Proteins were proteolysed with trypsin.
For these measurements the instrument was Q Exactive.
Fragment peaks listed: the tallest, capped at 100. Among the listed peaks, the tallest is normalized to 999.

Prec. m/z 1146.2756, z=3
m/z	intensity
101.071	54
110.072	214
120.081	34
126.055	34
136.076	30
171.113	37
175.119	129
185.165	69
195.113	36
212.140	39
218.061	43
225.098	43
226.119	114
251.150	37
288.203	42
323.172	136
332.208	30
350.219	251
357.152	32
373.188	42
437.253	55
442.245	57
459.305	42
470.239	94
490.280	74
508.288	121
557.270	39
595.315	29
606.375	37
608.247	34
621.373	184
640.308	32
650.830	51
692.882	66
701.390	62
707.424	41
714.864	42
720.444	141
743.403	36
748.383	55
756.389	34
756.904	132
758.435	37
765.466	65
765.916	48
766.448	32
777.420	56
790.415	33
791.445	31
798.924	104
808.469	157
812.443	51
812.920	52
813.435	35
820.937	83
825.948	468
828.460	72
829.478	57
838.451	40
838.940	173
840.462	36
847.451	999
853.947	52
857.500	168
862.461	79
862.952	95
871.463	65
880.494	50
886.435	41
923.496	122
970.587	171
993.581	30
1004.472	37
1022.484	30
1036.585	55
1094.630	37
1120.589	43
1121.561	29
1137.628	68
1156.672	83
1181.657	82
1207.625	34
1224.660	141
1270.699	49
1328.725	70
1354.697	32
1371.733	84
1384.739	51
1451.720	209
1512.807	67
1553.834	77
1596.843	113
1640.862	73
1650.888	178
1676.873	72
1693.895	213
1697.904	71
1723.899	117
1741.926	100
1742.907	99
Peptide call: VIHSDLVHLWNSRQTPPQFSTIDTTFKIR, 90%
PTMs: none
Chemical formula: C156H242N44O44
Theoretical neutral mass: 3435.8052 Da
Error: -0.1 ppm
Intensity explained: 27%
Bonds covered: 12 of 28
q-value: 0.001
From protein: Legume lectin domain-containing protein (PIB30_005974, A0ABU6T3Y8)
Position in protein: 80-108
Precursor neutral mass: 3435.805 Da
Residues whose order the peaks leave open: V1-H3, D5-T15, P17-Q18, T24-K27
Fragment assignments:
- y1, 175.119
- y2, 288.203
- y6, 765.466
- y7, 880.494
- y8, 993.581
- y9, 1094.630
- y10, 1181.657
- y11, 1328.725
- y13, 1553.834
- y13^2, 777.420
- y14, 1650.888
- y14^2, 825.948
- b3, 350.219
- b4, 437.253
- b3-H2O, 332.208
- b8-H2O^2, 442.245
- a2, 185.165
- int PPQ, 323.172
- int PQF, 373.188
- int PPQF, 470.239
- int PPQFS, 557.270
- imm Q, 101.071
- imm H, 110.072
- imm F, 120.081